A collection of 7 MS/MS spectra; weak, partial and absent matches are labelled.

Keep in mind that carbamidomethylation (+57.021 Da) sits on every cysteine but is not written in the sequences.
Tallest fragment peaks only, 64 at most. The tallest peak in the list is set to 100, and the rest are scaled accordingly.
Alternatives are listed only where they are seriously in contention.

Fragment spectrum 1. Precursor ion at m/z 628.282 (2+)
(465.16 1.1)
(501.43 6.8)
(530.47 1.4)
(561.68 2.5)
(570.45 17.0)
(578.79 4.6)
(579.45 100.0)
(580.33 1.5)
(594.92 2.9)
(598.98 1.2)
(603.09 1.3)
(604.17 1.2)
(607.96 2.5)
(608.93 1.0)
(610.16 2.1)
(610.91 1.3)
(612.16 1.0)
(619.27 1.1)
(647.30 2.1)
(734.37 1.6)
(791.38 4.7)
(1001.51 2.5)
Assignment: SS(ph)PLGSSDNLAK
ID confidence: medium
Could also be: S(ph)SPLGSSDNLAK [very low]
The doubt is over which residue is modified.
Fragment matches for the first candidate:
579.45 precursor-H3PO4++
501.43 y10++
791.38 y8
1001.51 y10
647.30 y6

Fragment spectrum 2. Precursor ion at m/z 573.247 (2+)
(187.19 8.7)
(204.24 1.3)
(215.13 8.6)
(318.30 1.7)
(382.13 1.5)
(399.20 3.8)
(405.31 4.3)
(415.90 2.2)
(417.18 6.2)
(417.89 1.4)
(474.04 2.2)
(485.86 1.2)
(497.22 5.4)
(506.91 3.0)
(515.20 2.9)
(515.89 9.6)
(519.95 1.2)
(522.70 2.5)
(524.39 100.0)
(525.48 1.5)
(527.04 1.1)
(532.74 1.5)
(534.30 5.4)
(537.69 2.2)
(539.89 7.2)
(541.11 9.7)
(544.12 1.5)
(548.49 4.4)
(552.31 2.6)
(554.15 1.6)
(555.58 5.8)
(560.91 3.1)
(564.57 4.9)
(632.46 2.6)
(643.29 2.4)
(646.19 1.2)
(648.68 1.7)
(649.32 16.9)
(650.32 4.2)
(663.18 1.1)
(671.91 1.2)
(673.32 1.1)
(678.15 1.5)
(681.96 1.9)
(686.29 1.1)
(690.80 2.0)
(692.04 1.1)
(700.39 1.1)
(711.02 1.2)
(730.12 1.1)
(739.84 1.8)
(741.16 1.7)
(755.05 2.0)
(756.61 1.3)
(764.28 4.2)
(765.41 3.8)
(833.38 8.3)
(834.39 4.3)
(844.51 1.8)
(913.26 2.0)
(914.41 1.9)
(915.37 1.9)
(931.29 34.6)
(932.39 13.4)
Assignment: TLS(ph)DPFSNGK
ID confidence: high
Could also be: none
Fragment matches:
524.39 precursor-H3PO4++
931.29 y8
649.32 y6
932.39 y8 isotope
187.19 a2 or y2-NH3
215.13 b2
833.38 y8-H3PO4
417.18 y8-H3PO4++
497.22 b4
534.30 y5-H2O
834.39 y8-H3PO4 isotope
405.31 y4
764.28 y7
650.32 y6 isotope
399.20 b4-H3PO4
552.31 y5
522.70 y9++
643.29 b6-H3PO4
913.26 y8-H2O

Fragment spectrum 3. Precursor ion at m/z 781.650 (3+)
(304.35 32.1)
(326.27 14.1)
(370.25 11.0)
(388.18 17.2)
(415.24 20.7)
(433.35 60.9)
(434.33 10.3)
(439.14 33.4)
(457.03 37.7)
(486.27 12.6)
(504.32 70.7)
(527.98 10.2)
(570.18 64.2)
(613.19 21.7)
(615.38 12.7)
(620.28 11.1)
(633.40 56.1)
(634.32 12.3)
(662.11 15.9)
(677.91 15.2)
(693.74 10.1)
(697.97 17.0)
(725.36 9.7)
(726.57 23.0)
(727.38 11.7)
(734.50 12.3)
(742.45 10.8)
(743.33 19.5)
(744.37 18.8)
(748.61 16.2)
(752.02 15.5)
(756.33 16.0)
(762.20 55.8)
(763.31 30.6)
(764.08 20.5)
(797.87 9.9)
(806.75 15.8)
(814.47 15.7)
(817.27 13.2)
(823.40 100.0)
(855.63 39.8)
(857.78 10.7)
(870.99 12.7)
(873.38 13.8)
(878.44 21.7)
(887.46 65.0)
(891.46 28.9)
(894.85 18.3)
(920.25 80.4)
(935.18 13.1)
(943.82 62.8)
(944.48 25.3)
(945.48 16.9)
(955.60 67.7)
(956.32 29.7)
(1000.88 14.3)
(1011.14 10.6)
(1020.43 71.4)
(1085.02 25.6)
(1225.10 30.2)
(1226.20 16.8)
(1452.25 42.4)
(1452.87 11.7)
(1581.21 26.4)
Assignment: (ac)-SLTLLQGYS(ph)S(ph)AEEEEAEER
ID confidence: low
Could also be: (ac)-SLTLLQGY(ph)S(ph)SAEEEEAEER [very low]; (ac)-SLTLLQGY(ph)SS(ph)AEEEEAEER [very low]
The doubt is over which residue is modified.
Fragment matches for the first candidate:
823.40 y13++
920.25 b15++
1020.43 y8 or b17++
504.32 y4
955.60 b16++
887.46 y14++
570.18 b5
943.82 y15++
433.35 y3
633.40 y5
762.20 y6
855.63 b14++
457.03 b4
439.14 b4-H2O
304.35 y2
763.31 y6 isotope
891.46 y7
1085.02 b18++
613.19 b11-H3PO4++
878.44 y14-H2O++
415.24 y3-H2O
894.85 y15-H3PO4++
662.11 b11++
806.75 b14-H3PO4++
677.91 b12-H3PO4++
326.27 b3-H2O
873.38 y7-H2O
486.27 y4-H2O
634.32 y5 isotope
742.45 b13-H3PO4++
434.33 y3 isotope

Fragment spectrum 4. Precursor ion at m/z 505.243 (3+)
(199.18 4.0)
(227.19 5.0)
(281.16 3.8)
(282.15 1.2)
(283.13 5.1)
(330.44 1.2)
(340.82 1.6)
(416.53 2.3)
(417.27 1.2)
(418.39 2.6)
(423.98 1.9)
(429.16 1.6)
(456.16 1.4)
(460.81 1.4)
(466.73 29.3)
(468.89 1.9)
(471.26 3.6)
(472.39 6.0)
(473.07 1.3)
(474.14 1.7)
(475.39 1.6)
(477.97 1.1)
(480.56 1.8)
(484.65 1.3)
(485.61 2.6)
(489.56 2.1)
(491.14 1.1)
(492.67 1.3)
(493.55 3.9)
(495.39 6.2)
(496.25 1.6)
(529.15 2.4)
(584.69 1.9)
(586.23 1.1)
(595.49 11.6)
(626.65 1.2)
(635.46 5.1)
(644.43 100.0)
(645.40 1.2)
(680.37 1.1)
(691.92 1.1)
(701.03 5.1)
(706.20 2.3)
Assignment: LITESSGS(ph)PSKAEK
ID confidence: low
Could also be: LITESS(ph)GSPSKAEK [very low]; LITES(ph)SGSPSKAEK [very low]; LITESSGSPS(ph)KAEK [very low]
The doubt is over which residue is modified.
Fragment matches for the first candidate:
644.43 y12++
595.49 y12-H3PO4++
701.03 y13++
227.19 b2
199.18 a2
471.26 b10-H3PO4++
529.15 y10++

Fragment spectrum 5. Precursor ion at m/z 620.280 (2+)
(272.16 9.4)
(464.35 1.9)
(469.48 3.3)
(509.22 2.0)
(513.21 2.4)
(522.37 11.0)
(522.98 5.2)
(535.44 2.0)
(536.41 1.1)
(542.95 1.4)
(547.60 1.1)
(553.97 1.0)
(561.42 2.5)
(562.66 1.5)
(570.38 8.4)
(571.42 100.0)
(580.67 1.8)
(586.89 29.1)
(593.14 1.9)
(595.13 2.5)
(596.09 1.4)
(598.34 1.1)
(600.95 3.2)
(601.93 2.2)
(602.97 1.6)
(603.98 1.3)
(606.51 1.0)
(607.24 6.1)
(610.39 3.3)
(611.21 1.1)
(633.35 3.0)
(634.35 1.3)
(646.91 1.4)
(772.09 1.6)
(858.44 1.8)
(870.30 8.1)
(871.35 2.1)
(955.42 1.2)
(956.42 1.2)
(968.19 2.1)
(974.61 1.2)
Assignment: TLS(ph)PKPPS(ph)PR
ID confidence: fairly high
Could also be: none
Fragment matches:
571.42 precursor-H3PO4++
272.16 y2
870.30 b8-H3PO4
607.24 b5
633.35 y5
513.21 y8++
871.35 b8-H3PO4 isotope
509.22 b5-H3PO4
634.35 y5 isotope

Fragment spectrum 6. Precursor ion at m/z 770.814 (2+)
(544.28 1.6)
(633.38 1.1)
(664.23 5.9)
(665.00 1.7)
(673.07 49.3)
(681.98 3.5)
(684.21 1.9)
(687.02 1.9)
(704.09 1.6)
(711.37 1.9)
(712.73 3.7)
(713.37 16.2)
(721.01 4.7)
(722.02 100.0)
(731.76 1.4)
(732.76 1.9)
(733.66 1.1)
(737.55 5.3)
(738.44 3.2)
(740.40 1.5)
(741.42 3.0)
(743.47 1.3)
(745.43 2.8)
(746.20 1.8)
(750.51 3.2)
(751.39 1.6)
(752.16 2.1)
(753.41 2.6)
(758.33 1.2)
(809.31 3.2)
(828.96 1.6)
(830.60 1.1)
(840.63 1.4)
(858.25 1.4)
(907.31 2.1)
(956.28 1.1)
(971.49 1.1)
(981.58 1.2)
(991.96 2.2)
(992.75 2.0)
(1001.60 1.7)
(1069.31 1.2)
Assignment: NIEDIFS(ph)SGS(ph)RR
ID confidence: low
Could also be: NIEDIFS(ph)S(ph)GSRR [very low]; NIEDIFSS(ph)GS(ph)RR [very low]
The doubt is over which residue is modified.
Fragment matches for the first candidate:
722.02 precursor-H3PO4++
713.37 y11++
809.31 y6
971.49 y8-H3PO4

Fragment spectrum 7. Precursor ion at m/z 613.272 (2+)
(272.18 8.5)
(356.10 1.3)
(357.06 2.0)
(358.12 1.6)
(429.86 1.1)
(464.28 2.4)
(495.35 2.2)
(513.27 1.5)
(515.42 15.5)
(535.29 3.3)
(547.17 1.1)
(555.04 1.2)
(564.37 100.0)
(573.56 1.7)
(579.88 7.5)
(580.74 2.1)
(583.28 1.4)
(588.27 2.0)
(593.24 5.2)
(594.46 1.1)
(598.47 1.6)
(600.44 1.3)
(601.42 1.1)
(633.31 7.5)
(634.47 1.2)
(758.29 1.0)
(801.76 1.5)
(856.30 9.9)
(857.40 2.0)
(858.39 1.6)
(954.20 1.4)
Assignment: SLS(ph)PKPPS(ph)PR
ID confidence: fairly high
Could also be: none
Fragment matches:
564.37 precursor-H3PO4++
856.30 b8-H3PO4
272.18 y2
633.31 y5
593.24 b5
535.29 y5-H3PO4
464.28 y8-H3PO4++
495.35 b5-H3PO4
857.40 b8-H3PO4 isotope
634.47 y5 isotope

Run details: The sample was sourced from Arabidopsis thaliana. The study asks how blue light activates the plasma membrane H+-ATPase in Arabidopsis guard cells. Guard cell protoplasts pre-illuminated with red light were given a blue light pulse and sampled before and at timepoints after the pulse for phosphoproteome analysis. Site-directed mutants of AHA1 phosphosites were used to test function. The peptides come from proteins digested with trypsin. Acquisition instrument: LTQ Orbitrap. Fragment m/z values are accurate only to about 0.5.